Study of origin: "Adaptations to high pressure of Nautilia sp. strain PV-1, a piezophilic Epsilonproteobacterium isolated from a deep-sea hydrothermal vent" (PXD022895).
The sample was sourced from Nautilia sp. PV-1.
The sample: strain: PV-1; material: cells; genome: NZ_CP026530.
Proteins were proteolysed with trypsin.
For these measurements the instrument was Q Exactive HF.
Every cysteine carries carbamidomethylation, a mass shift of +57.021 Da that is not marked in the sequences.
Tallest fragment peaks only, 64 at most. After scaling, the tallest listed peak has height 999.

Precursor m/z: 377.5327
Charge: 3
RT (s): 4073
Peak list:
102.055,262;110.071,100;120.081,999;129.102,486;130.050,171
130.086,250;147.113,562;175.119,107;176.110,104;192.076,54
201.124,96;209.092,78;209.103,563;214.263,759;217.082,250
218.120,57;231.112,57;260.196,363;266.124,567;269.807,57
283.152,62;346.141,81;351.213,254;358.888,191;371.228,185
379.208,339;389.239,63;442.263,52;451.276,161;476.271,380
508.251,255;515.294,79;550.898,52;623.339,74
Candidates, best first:
#1 AHGIEFSEIK | 99%
Molecular formula: C51H79N13O16
Calculated mass: 1129.5768 Da
Precursor error: -0.4 ppm
Share of listed intensity explained: 73%
Cleavages seen: 8 of 9
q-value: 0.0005
Source protein: Aminotransferase (NAMH_1684, B9L6S6)
Location: 92-101
Residues whose order the peaks leave open: A1-H2
Annotation:
imm E	102.055
imm H	110.071
imm F	120.081
y1-H2O	129.102
y1-NH3	130.086
y1	147.113
b2	209.103
SE internal	217.082
y2	260.196
b3	266.124
a4	351.213
y3-H2O	371.228
b4	379.208
y3	389.239
y4	476.271
b5	508.251
y5	623.339